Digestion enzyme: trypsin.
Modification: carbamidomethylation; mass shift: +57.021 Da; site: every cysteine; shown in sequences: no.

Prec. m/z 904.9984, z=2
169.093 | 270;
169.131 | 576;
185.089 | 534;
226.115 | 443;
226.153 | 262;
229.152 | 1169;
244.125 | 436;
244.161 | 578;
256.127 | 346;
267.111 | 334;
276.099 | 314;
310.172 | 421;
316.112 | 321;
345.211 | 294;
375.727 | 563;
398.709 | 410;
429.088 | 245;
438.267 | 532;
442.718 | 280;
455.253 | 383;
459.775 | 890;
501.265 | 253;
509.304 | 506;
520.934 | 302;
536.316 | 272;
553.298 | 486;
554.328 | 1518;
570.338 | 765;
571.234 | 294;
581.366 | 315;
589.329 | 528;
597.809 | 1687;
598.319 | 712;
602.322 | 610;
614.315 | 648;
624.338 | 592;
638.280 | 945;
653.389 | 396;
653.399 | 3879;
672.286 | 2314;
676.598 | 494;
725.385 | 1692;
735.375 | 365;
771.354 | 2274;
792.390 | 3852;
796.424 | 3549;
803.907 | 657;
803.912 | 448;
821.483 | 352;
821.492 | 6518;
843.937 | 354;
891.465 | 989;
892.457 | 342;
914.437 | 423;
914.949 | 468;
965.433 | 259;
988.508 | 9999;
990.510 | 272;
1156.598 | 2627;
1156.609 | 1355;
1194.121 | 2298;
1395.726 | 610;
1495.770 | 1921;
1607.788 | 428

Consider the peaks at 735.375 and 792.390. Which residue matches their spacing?
Between the peaks lies a gap of 57.015, matching glycine (G), for which the residue mass is 57.021.

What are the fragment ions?
244.16 y2; 345.21 y3; 735.38 y6; 792.39 y7; 891.47 y8; 988.51 y9; 1156.60 y11; 226.15 b2; 554.33 b5; 653.40 b6; 821.49 b8; 459.78 b9^2+; 509.30 b10^2+; 536.32 b5-H2O

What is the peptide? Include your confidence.
KPINTVPAPVGNFETPK (prob. 99%)